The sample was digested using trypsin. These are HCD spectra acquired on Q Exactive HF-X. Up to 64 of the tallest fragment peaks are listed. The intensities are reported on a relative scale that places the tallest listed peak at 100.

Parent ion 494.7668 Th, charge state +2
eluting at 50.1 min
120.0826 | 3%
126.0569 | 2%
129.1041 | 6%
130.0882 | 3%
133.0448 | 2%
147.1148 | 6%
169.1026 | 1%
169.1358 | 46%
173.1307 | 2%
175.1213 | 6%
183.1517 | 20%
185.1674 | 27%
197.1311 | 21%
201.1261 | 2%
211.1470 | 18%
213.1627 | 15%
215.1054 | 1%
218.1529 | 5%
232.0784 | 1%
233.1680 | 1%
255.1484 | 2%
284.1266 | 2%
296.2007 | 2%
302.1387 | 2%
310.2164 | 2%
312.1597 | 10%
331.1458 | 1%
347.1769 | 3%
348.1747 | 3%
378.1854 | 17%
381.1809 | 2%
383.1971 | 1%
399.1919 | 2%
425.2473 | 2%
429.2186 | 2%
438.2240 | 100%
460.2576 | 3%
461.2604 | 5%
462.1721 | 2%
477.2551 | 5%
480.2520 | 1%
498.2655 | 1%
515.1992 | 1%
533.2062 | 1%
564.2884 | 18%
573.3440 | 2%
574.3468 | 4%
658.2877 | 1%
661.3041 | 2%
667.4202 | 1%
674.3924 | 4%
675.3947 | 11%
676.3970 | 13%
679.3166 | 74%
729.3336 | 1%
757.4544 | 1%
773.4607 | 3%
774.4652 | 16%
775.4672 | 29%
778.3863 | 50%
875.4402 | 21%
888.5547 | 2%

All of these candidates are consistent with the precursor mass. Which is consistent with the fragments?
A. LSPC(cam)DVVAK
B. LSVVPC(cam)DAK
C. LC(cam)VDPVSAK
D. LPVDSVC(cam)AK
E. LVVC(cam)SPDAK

D: LPVDSVC(cam)AK. Counting the matched b and y ions gives 5 for A, 5 for B, 4 for C, 12 for D and 5 for E.

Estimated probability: 0.99
Assigned peaks:
| m/z | ion |
|---|---|
| 129.1041 | y1-H2O |
| 130.0882 | y1-NH3 |
| 133.0448 | C(cam) immonium |
| 147.1148 | y1 |
| 169.1358 | internal PV-CO |
| 183.1517 | a2 |
| 197.1311 | internal PV |
| 201.1261 | y2-NH3 |
| 211.1470 | b2 |
| 215.1054 | internal VD |
| 218.1529 | y2 |
| 232.0784 | internal C(cam)A |
| 284.1266 | internal VDS-H2O |
| 302.1387 | internal VDS |
| 310.2164 | b3 |
| 312.1597 | internal PVD |
| 331.1458 | internal VC(cam)A |
| 378.1854 | y3 |
| 381.1809 | y7-NH3++ |
| 399.1919 | internal PVDS |
| 425.2473 | b4 |
| 429.2186 | y8-H2O++ |
| 438.2240 | y8++ |
| 462.1721 | internal DSVC(cam) |
| 477.2551 | y4 |
| 498.2655 | internal PVDSV |
| 564.2884 | y5 |
| 661.3041 | y6-H2O |
| 679.3166 | y6 |
| 778.3863 | y7 |
| 875.4402 | y8 |